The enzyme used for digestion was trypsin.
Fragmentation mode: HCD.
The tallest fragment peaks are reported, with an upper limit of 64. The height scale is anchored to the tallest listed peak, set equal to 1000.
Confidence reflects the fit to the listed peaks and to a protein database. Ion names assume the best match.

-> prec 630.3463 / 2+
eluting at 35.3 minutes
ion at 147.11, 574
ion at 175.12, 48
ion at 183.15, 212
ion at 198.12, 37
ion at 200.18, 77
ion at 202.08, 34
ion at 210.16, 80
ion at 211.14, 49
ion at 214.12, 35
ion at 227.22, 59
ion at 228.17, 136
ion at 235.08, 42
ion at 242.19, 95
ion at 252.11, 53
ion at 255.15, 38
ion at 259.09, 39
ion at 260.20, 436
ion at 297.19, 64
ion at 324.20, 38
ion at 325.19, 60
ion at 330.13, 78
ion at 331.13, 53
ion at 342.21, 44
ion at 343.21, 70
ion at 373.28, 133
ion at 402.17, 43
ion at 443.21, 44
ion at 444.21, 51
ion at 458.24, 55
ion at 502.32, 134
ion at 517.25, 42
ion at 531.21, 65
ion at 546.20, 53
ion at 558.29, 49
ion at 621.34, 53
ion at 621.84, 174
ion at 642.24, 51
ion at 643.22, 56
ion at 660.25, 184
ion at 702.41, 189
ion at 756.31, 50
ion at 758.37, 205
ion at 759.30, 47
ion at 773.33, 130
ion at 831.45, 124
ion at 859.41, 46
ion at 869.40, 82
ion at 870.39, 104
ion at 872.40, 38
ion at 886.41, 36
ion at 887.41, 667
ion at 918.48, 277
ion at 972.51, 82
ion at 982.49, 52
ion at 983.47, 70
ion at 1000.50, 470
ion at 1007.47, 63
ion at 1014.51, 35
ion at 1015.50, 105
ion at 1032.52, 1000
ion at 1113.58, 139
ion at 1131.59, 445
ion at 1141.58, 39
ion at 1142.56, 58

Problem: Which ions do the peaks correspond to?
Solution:
147.11 → y1 +K
260.20 → y2 +L
373.28 → y3 +I
502.32 → y4 +E
702.41 → y6 +AE
831.45 → y7 +E
918.48 → y8 +S
1032.52 → y9 +N
1131.59 → y10 +V
228.17 → b2 +KV
342.21 → b3 +N
558.29 → b5 +SE
758.37 → b7 +AE
887.41 → b8 +E
444.21 → b8(2+)
1000.50 → b9 +I
1113.58 → b10 +L
242.19 → y2-H2O
1014.51 → y9-H2O
1015.50 → y9-NH3
210.16 → b2-H2O
211.14 → b2-NH3
324.20 → b3-H2O
325.19 → b3-NH3
869.40 → b8-H2O
870.39 → b8-NH3
982.49 → b9-H2O
983.47 → b9-NH3
200.18 → a2
859.41 → a8
972.51 → a9
621.34 → p-H2O(2+)
621.84 → p-NH3(2+)
202.08 → int. NS
214.12 → int. VN
259.09 → int. EE
330.13 → int. EAE
331.13 → int. NSE
402.17 → int. NSEA
443.21 → int. AEEI

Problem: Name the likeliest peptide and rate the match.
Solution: KVNSEAEEILK, confident

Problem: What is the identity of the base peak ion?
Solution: Identity of m/z 1032.52: y9 - the last 9 residues (NSEAEEILK), charge 1+.

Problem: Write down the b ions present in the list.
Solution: b2, b3, b5, b7, b8, b9 and b10.

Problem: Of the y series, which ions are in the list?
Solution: y1, y2, y3, y4, y6, y7, y8, y9 and y10.